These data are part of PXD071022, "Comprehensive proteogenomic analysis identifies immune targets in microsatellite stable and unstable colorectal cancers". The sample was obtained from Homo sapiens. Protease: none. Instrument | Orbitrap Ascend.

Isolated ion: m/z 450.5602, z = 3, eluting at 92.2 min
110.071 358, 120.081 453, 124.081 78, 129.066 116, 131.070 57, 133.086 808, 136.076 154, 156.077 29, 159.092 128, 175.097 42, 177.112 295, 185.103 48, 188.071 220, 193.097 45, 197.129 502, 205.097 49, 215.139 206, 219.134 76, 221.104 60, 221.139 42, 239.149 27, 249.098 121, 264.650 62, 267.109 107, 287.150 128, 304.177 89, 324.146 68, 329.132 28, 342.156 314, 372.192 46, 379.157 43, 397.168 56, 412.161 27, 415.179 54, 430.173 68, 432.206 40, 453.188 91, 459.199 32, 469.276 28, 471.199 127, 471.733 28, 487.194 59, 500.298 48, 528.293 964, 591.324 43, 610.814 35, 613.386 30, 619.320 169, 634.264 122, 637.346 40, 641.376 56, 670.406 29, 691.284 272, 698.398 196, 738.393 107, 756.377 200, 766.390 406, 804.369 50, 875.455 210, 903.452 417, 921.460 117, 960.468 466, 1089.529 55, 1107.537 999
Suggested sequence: EIFRLGYEHW
Certainty: 75%
Other contenders: EIFRIGYEHW 25%
Mass alone cannot separate the I and L versions.
Ions assigned for the first candidate:
mz,ion
205.097,y(1) +W
342.156,y(2) +H
471.199,y(3) +E
634.264,y(4) +Y
691.284,y(5) +G
804.369,y(6) +L
960.468,y(7) +R
1107.537,y(8) +F
610.814,y(9)^2 +I
324.146,y(2)-H2O
453.188,y(3)-H2O
471.733,y(7)-H2O^2
1089.529,y(8)-H2O
372.192,b(3)-H2O
528.293,b(4)-H2O
264.650,b(4)-H2O^2
641.376,b(5)-H2O
698.398,b(6)-H2O
215.139,a(2)
249.098,int. EH-H2O
267.109,int. EH
304.177,int. FR
412.161,int. YEH-H2O
430.173,int. YEH
487.194,int. GYEH
110.071,imm(H)
120.081,imm(F)
136.076,imm(Y)
159.092,imm(W)